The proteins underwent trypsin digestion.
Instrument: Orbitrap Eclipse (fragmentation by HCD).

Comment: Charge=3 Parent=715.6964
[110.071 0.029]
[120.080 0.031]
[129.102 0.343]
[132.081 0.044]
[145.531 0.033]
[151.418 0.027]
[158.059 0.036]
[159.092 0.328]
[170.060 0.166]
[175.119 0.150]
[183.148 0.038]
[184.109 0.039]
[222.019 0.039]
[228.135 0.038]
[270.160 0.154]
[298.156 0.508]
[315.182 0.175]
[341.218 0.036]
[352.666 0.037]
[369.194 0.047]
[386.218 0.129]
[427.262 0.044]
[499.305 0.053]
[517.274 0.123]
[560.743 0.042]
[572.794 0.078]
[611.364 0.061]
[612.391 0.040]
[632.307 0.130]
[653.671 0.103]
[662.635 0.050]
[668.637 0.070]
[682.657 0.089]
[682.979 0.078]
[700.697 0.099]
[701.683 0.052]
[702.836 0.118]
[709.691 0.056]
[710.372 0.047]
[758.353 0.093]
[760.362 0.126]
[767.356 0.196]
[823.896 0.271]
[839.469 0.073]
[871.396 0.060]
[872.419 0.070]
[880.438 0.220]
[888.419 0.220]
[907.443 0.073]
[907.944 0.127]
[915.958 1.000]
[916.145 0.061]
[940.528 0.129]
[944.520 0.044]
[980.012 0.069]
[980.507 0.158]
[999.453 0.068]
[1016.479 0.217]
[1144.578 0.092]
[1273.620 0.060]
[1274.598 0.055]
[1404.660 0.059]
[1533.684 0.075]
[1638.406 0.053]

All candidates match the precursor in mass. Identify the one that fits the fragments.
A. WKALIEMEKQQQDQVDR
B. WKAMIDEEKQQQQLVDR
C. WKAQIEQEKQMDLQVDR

Choice A (WKALIEMEKQQQDQVDR). b and y ions matched in the spectrum: 21 for A, 7 for B and 8 for C.

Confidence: 99%
Fragment assignments: 175.119: y1, 517.274: y4, 632.307: y5, 760.362: y6, 888.419: y7, 1016.479: y8, 1144.578: y9, 572.794: y9 2+, 1273.620: y10, 1404.660: y11, 702.836: y11 2+, 1533.684: y12, 767.356: y12 2+, 823.896: y13 2+, 880.438: y14 2+, 915.958: y15 2+, 980.012: y16 2+, 653.671: y16 3+, 315.182: b2, 386.218: b3, 499.305: b4, 612.391: b5, 871.396: y7-NH3, 999.453: y8-NH3, 758.353: y12-H2O 2+, 907.443: y15-NH3 2+, 298.156: b2-NH3, 369.194: b3-NH3, 709.691: p-H2O 3+, 228.135: internal QV, 159.092: W immonium, 907.944: y15-NH3 2+ 13C, 980.507: y16 2+ 13C